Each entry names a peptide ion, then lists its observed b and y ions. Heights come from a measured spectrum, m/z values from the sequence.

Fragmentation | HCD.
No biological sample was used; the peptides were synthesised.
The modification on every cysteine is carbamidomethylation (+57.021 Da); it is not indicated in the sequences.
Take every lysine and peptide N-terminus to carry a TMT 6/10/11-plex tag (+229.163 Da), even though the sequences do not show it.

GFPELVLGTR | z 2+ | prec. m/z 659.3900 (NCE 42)
BEGIN PEAKS
660.36 100% "b4"
773.44 81% "b5"
434.26 63% "b2"
287.19 62% "b1"
175.12 54% "y1"
884.52 50% "y8"
872.51 39% "b6"
658.42 33% "y6"
446.27 13% "y4"
333.19 12% "y3"
1031.59 10% "y9"
545.34 9% "y5"
276.17 8% "y2"
787.47 7% "y7"
985.59 7% "b7"
1042.61 3% "b8"
531.31 2% "b3"
END PEAKS

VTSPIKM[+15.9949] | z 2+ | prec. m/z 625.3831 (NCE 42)
BEGIN PEAKS
329.24 100% "b1"
517.32 73% "b3"
430.29 54% "b2"
727.46 30% "b5"
542.86 29% "b6++"
921.53 8% "y6"
523.31 6% "y2"
733.45 6% "y4"
614.37 4% "b4"
820.48 4% "y5"
166.05 2% "y1"
END PEAKS

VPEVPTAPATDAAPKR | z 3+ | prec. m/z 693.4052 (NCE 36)
BEGIN PEAKS
329.24 100% "b1"
712.91 89% "y12++"
875.49 72% "y15++"
1155.67 67% "y9"
386.26 55% "y5++"
654.40 53% "b4"
578.34 49% "y9++"
1424.81 37% "y12"
555.33 31% "b3"
771.50 24% "y5"
175.12 18% "y1"
762.44 18% "y13++"
923.54 18% "b7"
613.86 17% "y10++"
629.43 12% "y3"
1226.71 11% "y10"
987.58 10% "y7"
886.53 9% "y6"
1058.62 9% "y8"
852.50 8% "b6"
700.47 7% "y4"
1327.75 7% "y11"
664.38 6% "y11++"
1307.70 5% "b11"
315.22 4% "y3++"
350.74 4% "y4++"
494.29 4% "y7++"
826.96 4% "y14++"
443.77 3% "y6++"
952.55 3% "b15++"
END PEAKS

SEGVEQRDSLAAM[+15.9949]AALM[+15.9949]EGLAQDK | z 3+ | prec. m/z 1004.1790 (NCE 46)
BEGIN PEAKS
376.28 100% "y1"
602.33 39% "b4"
731.38 35% "b5"
736.88 28% "b12++"
446.24 25% "b2"
491.30 24% "y2"
503.27 22% "b3"
701.36 21% "b11++"
317.20 20% "b1"
619.36 18% "y3"
690.40 18% "y4"
565.79 14% "b8++"
859.44 13% "b6"
609.30 9% "b9++"
665.84 9% "b10++"
508.27 5% "b7++"
1130.56 5% "b8"
989.55 4% "y7"
810.40 3% "b13++"
END PEAKS

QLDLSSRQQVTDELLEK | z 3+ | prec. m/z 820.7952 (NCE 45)
BEGIN PEAKS
586.34 100% "b3"
358.23 68% "b1"
376.28 56% "y1"
505.32 27% "y2"
699.42 23% "b4"
471.31 20% "b2"
618.40 19% "y3"
786.46 17% "b5"
800.93 13% "b12++"
873.49 13% "b6"
588.34 7% "y8++"
515.30 5% "b7++"
731.49 5% "y4"
865.45 5% "b13++"
643.36 4% "b9++"
860.53 4% "y5"
1076.60 4% "y7"
END PEAKS

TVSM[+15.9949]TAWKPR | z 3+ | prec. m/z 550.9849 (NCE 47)
BEGIN PEAKS
443.78 100% "y5++"
331.22 84% "b1"
272.17 74% "y2"
430.29 66% "b2"
175.12 65% "y1"
517.32 63% "b3"
815.51 14% "y4"
494.30 13% "y6++"
987.59 10% "y6"
408.26 9% "y4++"
629.43 6% "y3"
315.22 5% "y3++"
664.35 4% "b4"
765.40 3% "b5"
END PEAKS

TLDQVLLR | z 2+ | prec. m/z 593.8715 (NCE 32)
BEGIN PEAKS
628.41 100% "y5"
175.12 88% "y1"
559.33 88% "b3"
786.46 75% "b5"
899.54 75% "b6"
687.39 50% "b4"
1012.62 38% "b7"
856.53 25% "y7"
331.22 12% "b1"
743.44 12% "y6"
END PEAKS

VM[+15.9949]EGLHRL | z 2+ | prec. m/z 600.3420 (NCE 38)
BEGIN PEAKS
595.37 100% "y5"
329.24 89% "b1"
534.79 46% "b7++"
775.42 39% "b5"
425.26 29% "y3"
724.41 29% "y6"
288.20 25% "y2"
605.32 18% "b3"
662.34 14% "b4"
871.45 14% "y7"
912.48 14% "b6"
456.74 11% "b6++"
476.27 11% "b2"
298.19 7% "y5++"
END PEAKS

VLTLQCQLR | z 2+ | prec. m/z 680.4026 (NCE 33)
BEGIN PEAKS
329.24 100% "b1"
1031.57 74% "y8"
175.12 58% "y1"
442.32 44% "b2"
784.51 42% "b5"
918.48 40% "y7"
543.37 35% "b3"
656.45 31% "b4"
817.43 19% "y6"
704.35 16% "y5"
1072.60 15% "b7"
1185.69 12% "b8"
944.54 11% "b6"
288.20 8% "y2"
576.29 8% "y4"
416.26 6% "y3"
END PEAKS